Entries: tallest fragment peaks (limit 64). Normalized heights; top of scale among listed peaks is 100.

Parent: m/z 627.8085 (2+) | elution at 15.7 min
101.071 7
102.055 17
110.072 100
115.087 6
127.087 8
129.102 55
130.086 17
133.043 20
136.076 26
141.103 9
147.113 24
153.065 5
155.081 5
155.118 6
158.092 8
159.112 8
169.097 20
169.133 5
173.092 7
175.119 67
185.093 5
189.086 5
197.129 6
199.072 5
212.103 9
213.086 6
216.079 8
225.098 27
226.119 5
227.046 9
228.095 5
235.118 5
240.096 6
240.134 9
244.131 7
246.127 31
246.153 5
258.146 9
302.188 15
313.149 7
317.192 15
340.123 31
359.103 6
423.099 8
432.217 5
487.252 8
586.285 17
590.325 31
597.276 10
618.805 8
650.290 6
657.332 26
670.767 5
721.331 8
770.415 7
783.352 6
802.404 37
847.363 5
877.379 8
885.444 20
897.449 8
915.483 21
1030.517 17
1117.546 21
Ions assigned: 175.12 -> y1 +R | 590.33 -> y6 | 802.40 -> y8 +PD | 915.48 -> y9 +L | 1030.52 -> y10 +D | 1117.55 -> y11 +S | 225.10 -> b2 +HS | 340.12 -> b3 +D | 158.09 -> y1-NH3 | 618.81 -> p-H2O 2+ | 226.12 -> internal-SGV-H2O | 244.13 -> internal-SGV | 110.07 -> imm. H
Top candidate: HSDLPDSGVATR (prob. 99%)
Chemical formula: C51H83N17O20; Calculated mass: 1253.6000 Da; Mass error: +1.9 ppm; Matched intensity: 41%; Source protein: HSF-type DNA-binding domain-containing protein (PTTT1_LOCUS1966, A0A8J9WZE7); Protein's organism: Phaeodactylum tricornutum; Observed mass: 1253.602 Da
Probably co-isolated: C[Carbamidomethyl]M[Oxidation]DLAM[Oxidation]ADAAR (2+, m/z 628.76): 246.15 -> y2 | 317.19 -> y3 | 423.10 -> b3 | 432.22 -> y4 | 650.29 -> y6 | 721.33 -> y7

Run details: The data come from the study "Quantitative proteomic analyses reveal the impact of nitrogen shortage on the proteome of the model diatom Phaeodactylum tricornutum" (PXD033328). Source organism: Phaeodactylum tricornutum. The proteins had been digested by trypsin. Acquisition details: instrument Q Exactive HF, fragmentation HCD.